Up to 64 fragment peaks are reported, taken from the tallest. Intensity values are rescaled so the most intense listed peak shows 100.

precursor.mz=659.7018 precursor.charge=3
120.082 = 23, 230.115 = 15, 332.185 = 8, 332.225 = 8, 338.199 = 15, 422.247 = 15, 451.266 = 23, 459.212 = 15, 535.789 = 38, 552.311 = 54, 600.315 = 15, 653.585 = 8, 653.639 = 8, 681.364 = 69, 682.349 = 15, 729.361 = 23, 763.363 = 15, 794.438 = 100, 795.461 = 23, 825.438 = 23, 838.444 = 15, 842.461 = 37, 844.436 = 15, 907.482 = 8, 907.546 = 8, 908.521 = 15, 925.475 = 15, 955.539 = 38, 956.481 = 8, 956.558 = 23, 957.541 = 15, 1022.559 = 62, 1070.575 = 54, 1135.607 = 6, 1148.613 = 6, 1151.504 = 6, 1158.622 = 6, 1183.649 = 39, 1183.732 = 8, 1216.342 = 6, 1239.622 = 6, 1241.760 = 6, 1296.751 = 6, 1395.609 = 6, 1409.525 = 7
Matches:
1) LTEKQELIDIIETIYR - 0.90
Modifications: none
Theoretical neutral mass: 1976.0830 Da
Precursor error: +0.3 ppm
Backbone bonds with an ion: 7 of 15
Order not fixed by the main ion series: L1-L7, I14-R16
Assigned peaks: {"451.266": "y(3)", "552.311": "y(4)", "681.364": "y(5)", "794.438": "y(6)", "1022.559": "y(8)", "842.461": "b(7)", "955.539": "b(8)", "1070.575": "b(9)", "535.789": "b(9)^2", "1183.649": "b(10)", "1296.751": "b(11)", "825.438": "b(7)-17"}

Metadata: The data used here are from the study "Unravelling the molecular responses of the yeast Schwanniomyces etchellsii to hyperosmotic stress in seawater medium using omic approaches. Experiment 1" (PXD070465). Cells lysed, protein cleaned on 1D SDS-PAGE gel, trypsin digestion; nanoLC C18, 45 min gradient, TripleTOF 6600plus in SWATH mode, spectral library from gel slices. Sample details: organism: Schwanniomyces etchellsii; strain: CECT 11406; material: yeast cells. Peptides were produced with trypsin as the protease. MS used: TripleTOF 6600+.